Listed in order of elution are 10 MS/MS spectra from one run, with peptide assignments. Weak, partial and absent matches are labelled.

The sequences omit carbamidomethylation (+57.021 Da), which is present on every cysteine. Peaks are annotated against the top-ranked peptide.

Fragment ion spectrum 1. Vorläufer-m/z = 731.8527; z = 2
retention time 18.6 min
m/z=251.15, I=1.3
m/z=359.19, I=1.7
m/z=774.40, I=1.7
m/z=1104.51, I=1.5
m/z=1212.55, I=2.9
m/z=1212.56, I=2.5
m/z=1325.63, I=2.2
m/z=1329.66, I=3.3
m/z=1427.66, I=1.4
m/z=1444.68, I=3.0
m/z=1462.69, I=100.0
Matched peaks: y3 (359.19), y7 (774.40), y11 (1212.55), y12 (1325.63), b2 (251.15), b10 (1104.51), b12 (1329.66), prec (1462.69)
Candidate sequences:
* HLHDADTGEKPKD, 90%
Modifications: none; Share of listed intensity explained: 94%; Neutral mass: 1461.691 Da; Stretches of unproven order: H3-D6, T7-K10, P11-K12

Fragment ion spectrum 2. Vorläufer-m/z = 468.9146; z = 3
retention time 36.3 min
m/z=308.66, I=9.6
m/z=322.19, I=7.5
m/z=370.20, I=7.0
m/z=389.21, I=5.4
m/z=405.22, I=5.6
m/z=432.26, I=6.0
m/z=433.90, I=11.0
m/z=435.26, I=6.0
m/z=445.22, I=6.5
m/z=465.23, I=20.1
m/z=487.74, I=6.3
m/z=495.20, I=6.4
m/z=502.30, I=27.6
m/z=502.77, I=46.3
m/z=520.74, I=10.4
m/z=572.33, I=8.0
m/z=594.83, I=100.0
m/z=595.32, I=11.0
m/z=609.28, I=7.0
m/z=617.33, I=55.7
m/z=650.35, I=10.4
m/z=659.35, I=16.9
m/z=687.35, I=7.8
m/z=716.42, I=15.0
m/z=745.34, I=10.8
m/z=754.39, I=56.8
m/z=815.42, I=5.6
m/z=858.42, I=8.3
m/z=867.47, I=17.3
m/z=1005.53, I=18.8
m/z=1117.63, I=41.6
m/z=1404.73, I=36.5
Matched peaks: y5 (502.30), y6 (617.33), y7 (754.39), y8 (867.47), y9++ (502.77), y11++ (594.83), y12++ (659.35), b9++ (487.74), prec (1404.73), int ALH (322.19)
Candidate sequences:
* SEALHLHDAGNIK, 99%
Modifications: none; Share of listed intensity explained: 61%; Neutral mass: 1403.722 Da; Stretches of unproven order: A3-L4, G10-K13

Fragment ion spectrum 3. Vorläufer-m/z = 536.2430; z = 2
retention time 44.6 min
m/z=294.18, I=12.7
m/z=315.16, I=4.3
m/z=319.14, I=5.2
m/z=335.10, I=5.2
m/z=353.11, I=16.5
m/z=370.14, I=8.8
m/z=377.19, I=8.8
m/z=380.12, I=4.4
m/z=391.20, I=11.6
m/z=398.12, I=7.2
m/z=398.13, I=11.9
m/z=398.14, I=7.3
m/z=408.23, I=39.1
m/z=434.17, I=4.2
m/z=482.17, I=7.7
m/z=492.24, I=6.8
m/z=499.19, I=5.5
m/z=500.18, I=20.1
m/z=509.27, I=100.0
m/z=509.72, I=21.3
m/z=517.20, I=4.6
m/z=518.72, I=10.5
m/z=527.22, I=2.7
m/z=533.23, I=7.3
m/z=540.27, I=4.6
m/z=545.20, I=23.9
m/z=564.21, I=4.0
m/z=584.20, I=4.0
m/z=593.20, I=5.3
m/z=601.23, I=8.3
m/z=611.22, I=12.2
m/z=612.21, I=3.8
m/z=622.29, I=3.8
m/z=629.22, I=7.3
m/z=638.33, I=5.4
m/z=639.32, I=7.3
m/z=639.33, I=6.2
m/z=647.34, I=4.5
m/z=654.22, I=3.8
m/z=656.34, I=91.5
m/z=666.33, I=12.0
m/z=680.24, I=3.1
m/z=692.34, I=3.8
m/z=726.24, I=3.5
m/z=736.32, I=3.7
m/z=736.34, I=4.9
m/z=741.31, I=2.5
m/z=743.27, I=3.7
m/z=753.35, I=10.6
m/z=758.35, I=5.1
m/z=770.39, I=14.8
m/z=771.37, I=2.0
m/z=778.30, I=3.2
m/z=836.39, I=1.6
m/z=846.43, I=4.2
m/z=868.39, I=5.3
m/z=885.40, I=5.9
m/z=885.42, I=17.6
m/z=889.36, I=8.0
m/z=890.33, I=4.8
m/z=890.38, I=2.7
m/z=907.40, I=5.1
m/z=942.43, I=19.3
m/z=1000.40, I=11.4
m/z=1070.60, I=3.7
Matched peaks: y2 (294.18), y3 (408.23), y4 (509.27), y5 (656.34), y6 (770.39), y7 (885.42), y8 (942.43), b7 (778.30), y3-NH3 (391.20), y4-NH3 (492.24), y5-H2O (638.33), y5-NH3 (639.32), y6-NH3 (753.35), y6-NH3++ (377.19), y7-NH3 (868.39), b4-H2O (398.13), b5-H2O (545.20), int GDNF (434.17)
Candidate sequences:
* EGDNFTNFK, 99%
Modifications: none; Share of listed intensity explained: 57%; Neutral mass: 1070.471 Da; Stretches of unproven order: F8-K9

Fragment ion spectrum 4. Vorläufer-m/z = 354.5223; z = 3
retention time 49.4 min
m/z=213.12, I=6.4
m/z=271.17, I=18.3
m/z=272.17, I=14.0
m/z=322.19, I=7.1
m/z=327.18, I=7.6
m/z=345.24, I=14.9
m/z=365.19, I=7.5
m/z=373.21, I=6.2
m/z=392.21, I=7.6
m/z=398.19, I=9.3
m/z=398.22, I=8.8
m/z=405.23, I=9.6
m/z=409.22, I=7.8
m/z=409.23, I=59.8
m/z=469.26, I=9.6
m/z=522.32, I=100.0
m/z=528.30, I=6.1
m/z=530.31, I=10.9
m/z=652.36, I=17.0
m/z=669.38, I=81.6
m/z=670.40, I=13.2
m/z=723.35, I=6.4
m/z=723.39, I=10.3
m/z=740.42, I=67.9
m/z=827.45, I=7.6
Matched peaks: y2 (272.17), y3 (409.23), y4 (522.32), y5 (669.38), y6 (740.42), y7 (827.45), y3-NH3 (392.21), y5-NH3 (652.36), y6-NH3 (723.39), y7-H2O++ (405.23), int FLH (398.22), int AFLH (469.26)
Candidate sequences:
* FSSAFLHPR, 99%
Modifications: none; Share of listed intensity explained: 76%; Neutral mass: 1060.545 Da; Stretches of unproven order: F1-S2, P8-R9

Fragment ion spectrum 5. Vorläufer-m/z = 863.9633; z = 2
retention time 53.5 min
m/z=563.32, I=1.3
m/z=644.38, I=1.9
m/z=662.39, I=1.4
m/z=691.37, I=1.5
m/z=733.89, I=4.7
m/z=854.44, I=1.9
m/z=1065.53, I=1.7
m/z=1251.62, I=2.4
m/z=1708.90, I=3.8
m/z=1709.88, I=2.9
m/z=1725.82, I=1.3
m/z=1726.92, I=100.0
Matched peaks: y10 (1065.53), y12 (1251.62), y14++ (733.89), b5 (563.32), b6 (662.39), b6-H2O (644.38), prec (1726.92)
Candidate sequences:
* FISKSVNSPSSISFAR, 90%
Modifications: none; Share of listed intensity explained: 91%; Neutral mass: 1725.912 Da; Stretches of unproven order: F1-I2, S3-K4, N7-R16

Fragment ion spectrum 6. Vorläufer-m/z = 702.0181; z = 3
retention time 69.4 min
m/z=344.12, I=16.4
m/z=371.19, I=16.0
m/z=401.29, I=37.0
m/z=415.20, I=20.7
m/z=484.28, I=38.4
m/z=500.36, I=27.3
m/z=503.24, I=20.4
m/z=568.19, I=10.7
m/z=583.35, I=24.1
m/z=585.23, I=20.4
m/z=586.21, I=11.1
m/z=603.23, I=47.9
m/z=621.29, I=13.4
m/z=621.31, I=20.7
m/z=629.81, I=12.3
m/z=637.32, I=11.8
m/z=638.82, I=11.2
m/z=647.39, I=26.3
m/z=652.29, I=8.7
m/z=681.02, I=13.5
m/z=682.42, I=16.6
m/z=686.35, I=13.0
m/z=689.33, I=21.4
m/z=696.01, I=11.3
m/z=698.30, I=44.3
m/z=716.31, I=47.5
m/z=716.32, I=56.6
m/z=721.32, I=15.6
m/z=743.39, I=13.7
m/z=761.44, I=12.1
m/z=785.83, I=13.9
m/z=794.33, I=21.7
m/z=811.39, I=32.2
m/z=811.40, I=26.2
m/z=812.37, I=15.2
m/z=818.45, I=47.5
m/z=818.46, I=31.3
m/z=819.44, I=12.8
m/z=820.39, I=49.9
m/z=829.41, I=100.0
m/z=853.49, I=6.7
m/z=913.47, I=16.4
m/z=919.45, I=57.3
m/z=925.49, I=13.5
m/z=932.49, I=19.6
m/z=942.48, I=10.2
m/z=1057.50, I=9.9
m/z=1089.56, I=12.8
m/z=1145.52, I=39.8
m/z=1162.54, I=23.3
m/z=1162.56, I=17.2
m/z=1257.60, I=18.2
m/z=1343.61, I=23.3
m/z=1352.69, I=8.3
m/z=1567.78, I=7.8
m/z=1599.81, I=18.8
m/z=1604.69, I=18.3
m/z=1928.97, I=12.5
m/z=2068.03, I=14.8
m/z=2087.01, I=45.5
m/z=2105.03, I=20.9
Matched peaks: y3 (401.29), y4 (500.36), y5 (647.39), y6 (761.44), y7 (818.45), y8 (932.49), y10 (1162.54), b6 (603.23), b7 (716.32), b8 (829.41), b9 (942.48), b10 (1057.50), b13 (1343.61), b15 (1604.69), y10-NH3 (1145.52), y11-H2O (1257.60), y11-NH3++ (629.81), y12-NH3++ (686.35), y14-NH3 (1599.81), y17-NH3 (1928.97), b6-H2O (585.23), b6-NH3 (586.21), b7-H2O (698.30), b8-H2O (811.40), b8-NH3 (812.37), prec-H2O+++ (696.01), int NND (344.12)
Candidate sequences:
* TGTNNDILLDDNGNM[Oxidation]VILR, 99%
Modifications: oxidation on M15; Share of listed intensity explained: 50%; Neutral mass: 2103.032 Da; Stretches of unproven order: T1-D6, I17-R19
Probably co-isolated: DVVGLVVAM[Oxidation]PDGSK, 2+, precursor 701.87. Ions: b4 (371.19), y5 (503.24), b7 (682.42), y7 (721.32), y8 (820.39), y9 (919.45), y11 (1089.56)

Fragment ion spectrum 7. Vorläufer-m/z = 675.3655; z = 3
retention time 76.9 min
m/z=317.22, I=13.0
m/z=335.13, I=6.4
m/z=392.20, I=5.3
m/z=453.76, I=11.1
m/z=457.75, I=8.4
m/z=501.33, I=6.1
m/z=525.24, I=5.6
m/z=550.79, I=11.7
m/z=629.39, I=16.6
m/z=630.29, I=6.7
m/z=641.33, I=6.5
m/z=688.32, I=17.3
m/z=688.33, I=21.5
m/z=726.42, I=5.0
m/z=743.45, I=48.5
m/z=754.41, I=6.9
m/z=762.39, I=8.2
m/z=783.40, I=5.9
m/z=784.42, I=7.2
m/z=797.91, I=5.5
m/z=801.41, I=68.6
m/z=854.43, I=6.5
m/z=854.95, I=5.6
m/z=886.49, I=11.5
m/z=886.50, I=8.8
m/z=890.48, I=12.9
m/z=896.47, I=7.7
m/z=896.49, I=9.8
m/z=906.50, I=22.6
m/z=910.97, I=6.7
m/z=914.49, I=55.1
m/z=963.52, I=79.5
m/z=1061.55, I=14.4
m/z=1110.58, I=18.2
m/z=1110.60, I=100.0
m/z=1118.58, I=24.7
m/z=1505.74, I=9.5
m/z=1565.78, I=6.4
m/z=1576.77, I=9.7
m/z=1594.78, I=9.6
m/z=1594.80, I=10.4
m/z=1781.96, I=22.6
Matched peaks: y3 (317.22), y5 (501.33), y6 (629.39), y7 (743.45), y8 (906.50), y8++ (453.76), y9 (963.52), y10 (1110.60), y16 (1781.96), b6 (688.33), b7 (801.41), b8 (914.49), b8++ (457.75), b9 (1061.55), b10 (1118.58), b11++ (641.33), b13++ (762.39), b14 (1594.78), b14++ (797.91), b15++ (854.43), b16++ (910.97), y7-NH3 (726.42), b7-H2O (783.40), b7-H2O++ (392.20), b8-H2O (896.49), b10-H2O++ (550.79), b13-H2O (1505.74), b14-H2O (1576.77), a8 (886.50), int GYN (335.13)
Candidate sequences:
* EISRSDLLFGYNQAILGK, 99%
Modifications: none; Share of listed intensity explained: 84%; Neutral mass: 2023.075 Da; Stretches of unproven order: E1-I2, S3-D6, G17-K18

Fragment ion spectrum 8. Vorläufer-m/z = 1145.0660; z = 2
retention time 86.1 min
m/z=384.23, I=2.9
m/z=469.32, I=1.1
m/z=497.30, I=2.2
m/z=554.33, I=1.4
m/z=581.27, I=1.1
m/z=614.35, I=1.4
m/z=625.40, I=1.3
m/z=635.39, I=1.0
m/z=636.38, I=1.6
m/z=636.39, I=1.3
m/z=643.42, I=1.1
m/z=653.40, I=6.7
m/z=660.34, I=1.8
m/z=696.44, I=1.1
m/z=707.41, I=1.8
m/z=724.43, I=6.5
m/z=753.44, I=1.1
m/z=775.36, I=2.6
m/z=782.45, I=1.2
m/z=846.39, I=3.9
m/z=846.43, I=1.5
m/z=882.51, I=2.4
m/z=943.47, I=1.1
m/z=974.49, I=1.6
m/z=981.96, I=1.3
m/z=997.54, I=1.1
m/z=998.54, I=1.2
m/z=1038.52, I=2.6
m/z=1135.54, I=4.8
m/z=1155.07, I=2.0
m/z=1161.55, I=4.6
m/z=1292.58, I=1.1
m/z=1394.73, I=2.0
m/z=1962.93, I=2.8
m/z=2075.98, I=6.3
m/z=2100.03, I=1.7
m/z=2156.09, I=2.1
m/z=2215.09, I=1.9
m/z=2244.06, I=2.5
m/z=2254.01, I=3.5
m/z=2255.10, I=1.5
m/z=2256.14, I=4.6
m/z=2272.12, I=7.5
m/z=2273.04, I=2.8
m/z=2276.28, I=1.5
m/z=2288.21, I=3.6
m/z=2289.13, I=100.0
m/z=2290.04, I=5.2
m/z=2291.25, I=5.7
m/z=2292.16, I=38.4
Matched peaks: y5 (660.34), y6 (775.36), y7 (846.39), y10 (1161.55), y11 (1292.58), y19 (1962.93), y19++ (981.96), y20 (2075.98), y20++ (1038.52), b4 (384.23), b5 (497.30), b6 (554.33), b7 (653.40), b8 (724.43), b10 (882.51), b11 (997.54), b7-H2O (635.39), b7-NH3 (636.38), b8-NH3 (707.41), a8 (696.44), prec (2289.13), b11 isotope (998.54)
Candidate sequences:
* NVIGLGVAGTDMPAFADQLDER, 99%
Modifications: none; Share of listed intensity explained: 60%; Neutral mass: 2288.117 Da; Stretches of unproven order: N1-V2, G9-T10, P13-F15, Q18-R22

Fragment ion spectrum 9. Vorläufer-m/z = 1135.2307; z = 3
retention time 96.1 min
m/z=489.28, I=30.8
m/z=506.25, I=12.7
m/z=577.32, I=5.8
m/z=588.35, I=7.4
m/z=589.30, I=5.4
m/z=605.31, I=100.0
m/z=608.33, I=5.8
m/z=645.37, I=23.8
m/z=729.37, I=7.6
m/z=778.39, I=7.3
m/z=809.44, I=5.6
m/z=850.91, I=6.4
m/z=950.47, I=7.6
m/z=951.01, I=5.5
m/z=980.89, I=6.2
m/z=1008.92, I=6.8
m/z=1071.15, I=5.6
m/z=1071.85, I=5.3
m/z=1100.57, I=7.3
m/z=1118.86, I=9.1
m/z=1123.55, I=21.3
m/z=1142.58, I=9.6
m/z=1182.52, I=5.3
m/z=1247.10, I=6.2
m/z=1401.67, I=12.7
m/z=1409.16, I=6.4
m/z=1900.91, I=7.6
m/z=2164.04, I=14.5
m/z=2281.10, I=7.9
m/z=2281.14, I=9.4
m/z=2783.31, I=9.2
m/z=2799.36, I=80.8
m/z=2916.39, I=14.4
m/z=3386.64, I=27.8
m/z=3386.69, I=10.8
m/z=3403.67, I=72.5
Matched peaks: y4 (489.28), y5 (588.35), y6 (645.37), y10 (1123.55), y17++ (950.47), y25 (2799.36), b4 (506.25), b5 (605.31), b20 (2281.14), b19-H2O (2164.04), a5 (577.32), prec (3403.67)
Candidate sequences:
* VQMFVPPLSQDYVSLNESFVSNNYGVSINR, 60%
* none of these, 40%
Neutral mass: 3402.670 Da

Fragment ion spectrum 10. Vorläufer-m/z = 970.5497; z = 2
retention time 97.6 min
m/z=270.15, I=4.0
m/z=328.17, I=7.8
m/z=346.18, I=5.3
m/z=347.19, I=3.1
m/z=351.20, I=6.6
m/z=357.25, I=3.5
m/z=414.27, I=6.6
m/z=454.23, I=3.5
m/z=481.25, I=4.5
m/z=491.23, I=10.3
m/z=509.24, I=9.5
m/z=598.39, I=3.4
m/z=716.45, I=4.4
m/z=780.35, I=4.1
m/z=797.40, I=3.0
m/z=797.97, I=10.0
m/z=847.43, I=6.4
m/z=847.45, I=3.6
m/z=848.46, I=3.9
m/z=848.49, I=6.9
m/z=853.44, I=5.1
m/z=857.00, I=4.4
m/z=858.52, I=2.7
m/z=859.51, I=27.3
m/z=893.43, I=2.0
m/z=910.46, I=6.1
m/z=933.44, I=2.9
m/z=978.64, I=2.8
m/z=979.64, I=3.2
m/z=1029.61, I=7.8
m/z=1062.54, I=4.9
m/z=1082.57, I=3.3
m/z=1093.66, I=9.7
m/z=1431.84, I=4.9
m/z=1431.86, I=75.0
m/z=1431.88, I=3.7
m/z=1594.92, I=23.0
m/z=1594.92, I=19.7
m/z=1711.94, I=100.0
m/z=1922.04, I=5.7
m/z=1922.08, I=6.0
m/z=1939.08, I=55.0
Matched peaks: y3 (357.25), y4 (414.27), y6 (598.39), y10 (978.64), y11 (1093.66), y14 (1431.86), y15 (1594.92), y15++ (797.97), y16++ (848.49), b3 (346.18), b4 (509.24), b7 (847.43), b3-H2O (328.17), b4-H2O (491.23), a4 (481.25), int PQID (454.23), y10 isotope (979.64)
Candidate sequences:
* MLTYPQIDPVALAIGPLK, 90%
Modifications: none; Share of listed intensity explained: 39%; Neutral mass: 1939.085 Da; Stretches of unproven order: M1-L2, P5-I7, P9-L12, A13-I14, P16-K18

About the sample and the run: The enzyme used for digestion was trypsin. MS used: timsTOF HT.